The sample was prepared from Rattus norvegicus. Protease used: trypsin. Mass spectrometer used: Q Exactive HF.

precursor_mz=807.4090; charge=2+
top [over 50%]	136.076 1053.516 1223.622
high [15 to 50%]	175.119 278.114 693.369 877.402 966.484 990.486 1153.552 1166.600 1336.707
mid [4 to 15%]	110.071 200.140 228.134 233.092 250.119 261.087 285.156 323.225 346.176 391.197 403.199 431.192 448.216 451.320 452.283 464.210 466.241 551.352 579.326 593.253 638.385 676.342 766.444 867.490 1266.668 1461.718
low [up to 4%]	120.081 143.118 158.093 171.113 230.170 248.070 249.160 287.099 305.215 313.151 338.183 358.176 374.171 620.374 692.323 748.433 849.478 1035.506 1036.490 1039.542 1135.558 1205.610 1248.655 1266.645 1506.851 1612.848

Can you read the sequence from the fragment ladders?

The precursor is at m/z 807.4090, its charge is 2+, and its neutral mass is 1612.803 Da.

y ladder, starting at 19.018 for water plus a proton, read from the C-terminus:
y1 175.119: +156.101 = R
y2 338.183: +163.064 = Y
y ion 466.241: +128.058 = a gap (could be Q, or A + G, in either order)
y ion 579.326: +113.085 = L/I
y ion 693.369: +114.043 = N
y ion 966.484: +273.115 = a gap (could be C(+57.02) + L/I, or S + W, in either order)
y ion 1053.516: +87.032 = S
y ion 1166.600: +113.084 = L/I
y ion 1223.622: +57.022 = G
y ion 1336.707: +113.085 = L/I
Taking the last y ion from MH+ leaves 277.10 = a gap (could be N + Y, in either order)

b ions: N-terminus first, starting mass one proton (1.007):
b2 278.114: +277.107 = a gap (could be N + Y, in either order)
b3 391.197: +113.083 = L/I
b4 448.216: +57.019 = G
b ion 1205.610: +757.394 = an unread stretch
MH+ minus water minus the last b ion: 390.19 = an unread stretch

Between the cleavages of b 1205.610 and y 466.241, by the precursor mass: 57.03 = G
Between the cleavages of b 1205.610 and y 338.183, by the precursor mass: 71.03 = A

Partial sequence: <gap 277.107>LGLS<gap 273.115>NLGAYR. Leu and Ile weigh the same, so both are written L.

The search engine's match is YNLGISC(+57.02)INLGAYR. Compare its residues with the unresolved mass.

Gap 277.107 -> YN (277.106)
Gap 273.115 -> C(+57.02)I (273.115)
The peptide's calculated mass is 1612.803 Da.

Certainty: 0.99
Ion assignments: y1 = 175.119, y2 = 338.183, y4 = 466.241, y5 = 579.326, y6 = 693.369, y8 = 966.484, y9 = 1053.516, y10 = 1166.600, y11 = 1223.622, y12 = 1336.707, b2 = 278.114, b3 = 391.197, b4 = 448.216, b11 = 1205.610, y1-NH3 = 158.093, y6-NH3 = 676.342, y9-NH3 = 1036.490, b2-NH3 = 261.087, b3-NH3 = 374.171, b4-NH3 = 431.192, a2 = 250.119, LG-CO internal = 143.118, LG internal = 171.113, NL-CO internal = 200.140, NL internal = 228.134, SC(+57.02) internal = 248.070, NLG internal = 285.156, imm. Y = 136.076